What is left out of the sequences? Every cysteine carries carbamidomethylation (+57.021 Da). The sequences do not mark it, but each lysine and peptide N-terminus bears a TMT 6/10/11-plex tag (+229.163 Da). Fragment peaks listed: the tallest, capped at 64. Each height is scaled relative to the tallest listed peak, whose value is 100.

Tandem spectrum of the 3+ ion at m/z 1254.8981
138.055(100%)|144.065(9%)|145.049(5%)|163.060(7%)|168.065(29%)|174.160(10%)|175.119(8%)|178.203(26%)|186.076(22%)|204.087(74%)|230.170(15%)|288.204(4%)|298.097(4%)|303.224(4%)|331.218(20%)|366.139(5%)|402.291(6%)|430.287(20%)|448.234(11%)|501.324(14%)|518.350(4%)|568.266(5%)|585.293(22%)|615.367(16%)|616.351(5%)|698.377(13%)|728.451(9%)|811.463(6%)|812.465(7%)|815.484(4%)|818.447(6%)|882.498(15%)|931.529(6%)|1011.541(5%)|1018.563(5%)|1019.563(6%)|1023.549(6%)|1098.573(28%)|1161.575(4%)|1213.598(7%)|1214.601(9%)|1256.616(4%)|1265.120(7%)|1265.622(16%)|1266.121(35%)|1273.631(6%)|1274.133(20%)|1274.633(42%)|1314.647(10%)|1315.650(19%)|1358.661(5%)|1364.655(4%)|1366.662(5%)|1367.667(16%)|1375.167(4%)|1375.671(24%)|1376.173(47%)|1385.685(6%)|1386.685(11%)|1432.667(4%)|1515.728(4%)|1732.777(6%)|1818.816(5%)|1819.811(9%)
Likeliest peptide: TVAN[+1216.4229]LSGCEATDSEALIHCLR (0.90)
Mods: an N-glycan of composition HexNAc2Hex5 on N4
Molecular formula: C148[13C]4H253N32[15N]O72S2
Theoretical neutral mass: 3761.6696 Da
Explained intensity: 63%
Cleavages seen: 18 of 20
From protein: Pyrethroid hydrolase Ces2a (Ces2a, Q8QZR3)
Position in protein: 272-292
Organism: Mus musculus
Observed mass: 3761.672 Da
Stretches of unproven order: G7-E9
Identified fragments: 138.055 = oxonium HexNAc fragment, 144.065 = oxonium HexNAc fragment, 168.065 = oxonium HexNAc-2H2O, 175.119 = y1, 186.076 = oxonium HexNAc-H2O, 204.087 = oxonium HexNAc, 230.170 = cleaved tag, 288.204 = y2, 298.097 = internal-HC, 303.224 = a1, 331.218 = b1, 366.139 = oxonium HexHexNAc, 402.291 = a2, 430.287 = b2, 448.234 = y3, 501.324 = b3, 568.266 = y4-17, 585.293 = y4, 615.367 = b4, 698.377 = y5, 728.451 = b5, 811.463 = y6, 815.484 = b6, 882.498 = y7, 1011.541 = y8, 1098.573 = y9, 1161.575 = b9, 1213.598 = y10, 1214.601 = b10-18, 1273.631 = Y0^2, 1314.647 = y11, 1315.650 = b11-18, 1367.667 = y12-18, 1375.167 = Y1^2, 1385.685 = y12, 1818.816 = y16, 1819.811 = y16 13C

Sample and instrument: The origin of the sample is Mus musculus. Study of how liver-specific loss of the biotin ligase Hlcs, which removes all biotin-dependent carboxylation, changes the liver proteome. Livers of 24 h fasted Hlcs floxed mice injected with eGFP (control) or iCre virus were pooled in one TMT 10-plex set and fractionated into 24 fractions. Sample conditions: run type: fraction series; material: liver; genotype: Hlcs floxed; time: 24 h fasted; tmt mix: eGFP-injected control and iCre-injected Hlcs liver knockout; fraction: 16. Digestion was done with trypsin. The instrument was Orbitrap Fusion Lumos, and the fragmentation method was HCD.